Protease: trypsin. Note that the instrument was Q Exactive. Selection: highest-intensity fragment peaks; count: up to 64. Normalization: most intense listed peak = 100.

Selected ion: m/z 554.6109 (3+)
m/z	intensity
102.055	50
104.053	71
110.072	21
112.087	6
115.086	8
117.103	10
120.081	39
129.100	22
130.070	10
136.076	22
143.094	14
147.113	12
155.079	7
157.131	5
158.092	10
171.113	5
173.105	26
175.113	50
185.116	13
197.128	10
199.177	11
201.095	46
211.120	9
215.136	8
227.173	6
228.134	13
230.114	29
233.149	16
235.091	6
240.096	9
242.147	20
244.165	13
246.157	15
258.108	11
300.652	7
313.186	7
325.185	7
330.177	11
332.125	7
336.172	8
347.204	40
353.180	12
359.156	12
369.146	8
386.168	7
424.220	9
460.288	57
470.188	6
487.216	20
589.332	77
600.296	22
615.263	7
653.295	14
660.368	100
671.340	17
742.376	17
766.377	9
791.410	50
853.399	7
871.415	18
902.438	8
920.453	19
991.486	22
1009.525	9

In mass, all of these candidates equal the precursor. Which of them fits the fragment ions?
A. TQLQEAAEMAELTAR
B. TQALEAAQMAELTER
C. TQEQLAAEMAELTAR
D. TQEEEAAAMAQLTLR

C. Matched ions (b and y): 13 for A, 1 for B, 15 for C and 2 for D.

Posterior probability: 0.99
Annotation:
102.06,Imm-E
104.05,Imm-M
112.09,Imm-R-17
158.09,y1-17
230.11,b2
240.10,int QE-18
246.16,y2
258.11,int QE
313.19,int QLA
330.18,y3-17
332.13,int AEM
347.20,y3
359.16,b3
386.17,int QEQ
460.29,y4
470.19,b4-17
487.22,b4
589.33,y5
600.30,b5
660.37,y6
671.34,b6
742.38,b7
791.41,y7
853.40,b8-18
871.42,b8
902.44,y8-18
920.45,y8
991.49,y9